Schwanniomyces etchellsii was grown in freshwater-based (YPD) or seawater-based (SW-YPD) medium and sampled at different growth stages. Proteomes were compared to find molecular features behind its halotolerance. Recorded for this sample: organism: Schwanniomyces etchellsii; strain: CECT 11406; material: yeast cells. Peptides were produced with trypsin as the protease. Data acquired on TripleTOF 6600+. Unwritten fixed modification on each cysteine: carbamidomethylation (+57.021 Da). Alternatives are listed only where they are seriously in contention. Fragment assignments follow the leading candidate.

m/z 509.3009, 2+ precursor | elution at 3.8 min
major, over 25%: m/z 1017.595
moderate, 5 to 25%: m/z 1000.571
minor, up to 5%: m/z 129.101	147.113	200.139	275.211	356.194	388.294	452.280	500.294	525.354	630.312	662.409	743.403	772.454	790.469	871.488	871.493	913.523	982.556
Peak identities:
y1 +K: 147.113
y2 +K: 275.211
y3 +I: 388.294
y4 +H: 525.354
y5 +H: 662.409
y6 +Q: 790.469
y7^2 +L: 452.280
b3 +NLQ: 356.194
b5 +HH: 630.312
b6 +I: 743.403
b7 +K: 871.488
y1-H2O: 129.101
a2: 200.139
precursor-H2O^2: 500.294
precursor: 1017.595
Proposed peptide: NLQHHIKK (0.99)
Mods: none
Molecular formula: C45H76N16O11
Mass error: -0.7 ppm
Intensity explained: 90%
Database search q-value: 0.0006
Measured neutral mass: 1016.587 Da
Stretches of unproven order: none